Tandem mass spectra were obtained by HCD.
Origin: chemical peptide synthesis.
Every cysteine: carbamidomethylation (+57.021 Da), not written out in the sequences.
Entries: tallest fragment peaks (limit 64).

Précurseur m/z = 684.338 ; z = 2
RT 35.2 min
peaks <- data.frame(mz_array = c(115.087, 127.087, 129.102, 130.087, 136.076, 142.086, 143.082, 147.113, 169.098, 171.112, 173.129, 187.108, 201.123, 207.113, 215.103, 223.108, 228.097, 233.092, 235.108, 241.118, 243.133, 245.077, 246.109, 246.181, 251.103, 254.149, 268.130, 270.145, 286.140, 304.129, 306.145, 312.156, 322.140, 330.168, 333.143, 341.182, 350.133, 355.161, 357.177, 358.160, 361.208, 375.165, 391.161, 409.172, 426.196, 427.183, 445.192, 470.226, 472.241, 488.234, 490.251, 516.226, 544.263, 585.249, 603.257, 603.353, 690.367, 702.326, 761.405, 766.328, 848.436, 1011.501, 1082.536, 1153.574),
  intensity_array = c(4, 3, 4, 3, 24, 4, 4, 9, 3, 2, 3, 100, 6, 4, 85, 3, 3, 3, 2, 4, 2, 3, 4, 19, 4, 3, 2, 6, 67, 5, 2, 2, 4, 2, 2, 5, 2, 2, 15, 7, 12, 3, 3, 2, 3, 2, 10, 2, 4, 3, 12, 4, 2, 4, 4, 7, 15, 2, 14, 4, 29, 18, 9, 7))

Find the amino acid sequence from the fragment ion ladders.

Precursor m/z 684.338, charge 2+, neutral mass 1366.661 Da.

y series, C-terminal end first, starting from the mass of water plus a proton (19.018):
y1 147.113: +128.095 = K
y2 246.181: +99.068 = V
y3 361.208: +115.027 = D
y4 490.251: +129.043 = E
y6 690.367: +200.116 = a gap that fits L/I + S, or T + V (order open)
y7 761.405: +71.038 = A
y8 848.436: +87.031 = S
y9 1011.501: +163.065 = Y
y10 1082.536: +71.035 = A
y11 1153.574: +71.038 = A
Whole peptide (MH+) minus the last y ion: 214.09 = a gap that fits D + V (order open)

The b-ion series, read from the N-terminus, with a start of 1.007 (one proton):
b2 215.103: +214.096 = a gap that fits D + V (order open)
b3 286.140: +71.037 = A
b4 357.177: +71.037 = A

That gives <214.096>AAYSA<200.116>EDVK; these steps do not settle the rest.

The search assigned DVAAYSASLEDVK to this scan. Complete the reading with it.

214.096 = DV (calculated 214.095)
200.116 = SL (calculated 200.116)
The peptide's calculated mass is 1366.662 Da.

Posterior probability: 99%
Matched peaks: a2+ at 187.11, b2+ at 215.10, b3+ at 286.14, y8+ at 848.44, imm Y at 136.08, y2+ at 246.18, y9+ at 1011.50, b4+ at 357.18, y6+ at 690.37, y7+ at 761.41, y3+ at 361.21, y4+ at 490.25, int(SLED) at 445.19, y10+ at 1082.54, y1+ at 147.11, y11+ at 1153.57, int(LED) at 358.16, int(SL) at 201.12, int(AYS-H2O) at 304.13, y1-H2O+ at 129.10, int(AA-CO) at 115.09, int(AY-CO) at 207.11, int(AYS) at 322.14, int(YS) at 251.10, int(AA) at 143.08, int(SAS) at 246.11, y4-H2O+ at 472.24, int(SL-CO) at 173.13, y1-NH3+ at 130.09, int(YS-H2O) at 233.09, int(ED) at 245.08, int(SAS-H2O) at 228.10, int(YS-CO) at 223.11, int(AAY) at 306.15, int(LE) at 243.13, int(AY) at 235.11, int(SLE) at 330.17, int(SLE-H2O) at 312.16, b3-H2O+ at 268.13, int(YSAS) at 409.17, int(VA) at 171.11